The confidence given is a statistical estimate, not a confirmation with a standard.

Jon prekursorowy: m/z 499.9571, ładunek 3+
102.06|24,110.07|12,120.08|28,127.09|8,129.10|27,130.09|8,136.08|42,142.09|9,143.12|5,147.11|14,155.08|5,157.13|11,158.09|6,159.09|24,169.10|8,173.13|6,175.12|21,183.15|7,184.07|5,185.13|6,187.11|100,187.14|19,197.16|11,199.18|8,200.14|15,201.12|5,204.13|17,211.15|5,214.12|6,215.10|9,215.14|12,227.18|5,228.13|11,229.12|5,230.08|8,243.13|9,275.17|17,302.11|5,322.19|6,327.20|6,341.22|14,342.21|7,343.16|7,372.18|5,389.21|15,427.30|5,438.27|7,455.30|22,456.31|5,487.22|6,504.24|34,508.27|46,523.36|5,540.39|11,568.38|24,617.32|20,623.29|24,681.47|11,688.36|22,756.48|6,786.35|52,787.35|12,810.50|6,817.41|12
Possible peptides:
  KVNLLLEALDNAGK (0.99)
Calculated monoisotopic mass: 1496.8562 Da
Matched intensity: 48%
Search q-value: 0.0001
Protein: Ergothioneine biosynthesis protein 1 (egt-1, Q7RX33)
Location: 125-138
Measured neutral mass: 1496.849 Da
Explained peaks: immonium E at 102.06 | y(1)-18 at 129.10 | y(1)-17 at 130.09 | y(1) at 147.11 | y(2)-17 at 187.11 | y(2) at 204.13 | b(2)-17 at 211.15 | y(3) at 275.17 | int. VNL at 327.20 | int. NLL at 341.22 | b(3) at 342.21 | int. LDN at 343.16 | y(4)-17 at 372.18 | y(4) at 389.21 | a(4) at 427.30 | b(4)-17 at 438.27 | b(4) at 455.30 | y(5)-17 at 487.22 | y(5) at 504.24 | a(5) at 540.39 | b(5) at 568.38 | y(6) at 617.32 | b(6) at 681.47 | y(7) at 688.36 | b(7) at 810.50 | y(8) at 817.41

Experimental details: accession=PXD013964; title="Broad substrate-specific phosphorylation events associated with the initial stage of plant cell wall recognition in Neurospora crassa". Organism: Neurospora crassa. The enzyme used for digestion was trypsin. Instrument for these spectra: Q Exactive.